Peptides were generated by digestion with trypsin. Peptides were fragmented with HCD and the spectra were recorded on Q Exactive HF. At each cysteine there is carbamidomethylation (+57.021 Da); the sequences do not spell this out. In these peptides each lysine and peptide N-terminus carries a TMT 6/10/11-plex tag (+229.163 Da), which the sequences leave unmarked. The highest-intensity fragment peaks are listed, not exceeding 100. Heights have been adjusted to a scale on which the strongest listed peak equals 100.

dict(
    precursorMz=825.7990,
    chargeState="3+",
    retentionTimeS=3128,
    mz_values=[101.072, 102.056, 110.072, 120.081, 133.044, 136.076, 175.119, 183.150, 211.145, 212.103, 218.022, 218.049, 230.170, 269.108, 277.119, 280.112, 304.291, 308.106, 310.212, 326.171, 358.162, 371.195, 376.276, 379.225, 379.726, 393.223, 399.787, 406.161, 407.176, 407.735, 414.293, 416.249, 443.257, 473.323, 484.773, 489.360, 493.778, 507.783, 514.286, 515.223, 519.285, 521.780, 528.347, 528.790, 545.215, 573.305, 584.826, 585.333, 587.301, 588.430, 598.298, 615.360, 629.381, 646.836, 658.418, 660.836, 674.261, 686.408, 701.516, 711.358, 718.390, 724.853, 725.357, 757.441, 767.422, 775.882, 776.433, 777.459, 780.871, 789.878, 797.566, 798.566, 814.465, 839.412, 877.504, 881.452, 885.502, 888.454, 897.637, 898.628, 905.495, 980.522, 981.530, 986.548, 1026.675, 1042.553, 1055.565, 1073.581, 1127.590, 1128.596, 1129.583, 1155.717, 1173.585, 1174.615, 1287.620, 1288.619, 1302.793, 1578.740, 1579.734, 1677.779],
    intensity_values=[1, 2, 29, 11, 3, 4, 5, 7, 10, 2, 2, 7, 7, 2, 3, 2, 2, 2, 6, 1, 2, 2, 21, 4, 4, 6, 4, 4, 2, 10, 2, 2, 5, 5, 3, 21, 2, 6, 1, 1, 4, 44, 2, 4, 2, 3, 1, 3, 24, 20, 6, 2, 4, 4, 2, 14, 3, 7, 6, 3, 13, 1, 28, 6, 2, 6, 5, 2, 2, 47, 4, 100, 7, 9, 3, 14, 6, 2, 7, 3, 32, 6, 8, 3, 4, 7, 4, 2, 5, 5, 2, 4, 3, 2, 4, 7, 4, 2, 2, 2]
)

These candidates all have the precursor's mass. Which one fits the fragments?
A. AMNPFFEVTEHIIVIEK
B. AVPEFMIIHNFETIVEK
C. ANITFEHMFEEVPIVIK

C, i.e. ANITFEHMFEEVPIVIK. Matched ions (b and y): 1 for A, 1 for B and 21 for C.

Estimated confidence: high
Peak assignments: immonium E 102.056, immonium H 110.072, immonium F 120.081, int(PI-CO) 183.150, int(PI) 211.145, cleaved tag 230.170, int(HM) 269.108, int(FE) 277.119, int(VPI) 310.212, int(EVP) 326.171, int(EEV) 358.162, y1+ 376.276, y5++ 399.787, int(FEE) 406.161, y2+ 489.360, int(TFEH) 515.223, b7++ 521.780, int(FEHM) 545.215, b8++ 587.301, y3+ 588.430, b4+ 629.381, b9++ 660.836, y4+ 701.516, b10++ 725.357, b11-H2O++ 780.871, b11++ 789.878, y5+ 798.566, b12++ 839.412, a6+ 877.504, y6+ 897.637, b6+ 905.495, y7+ 1026.675, b7+ 1042.553, y8+ 1155.717, b8+ 1173.585, y9+ 1302.793, b11+ 1578.740, b11+ iso1 1579.734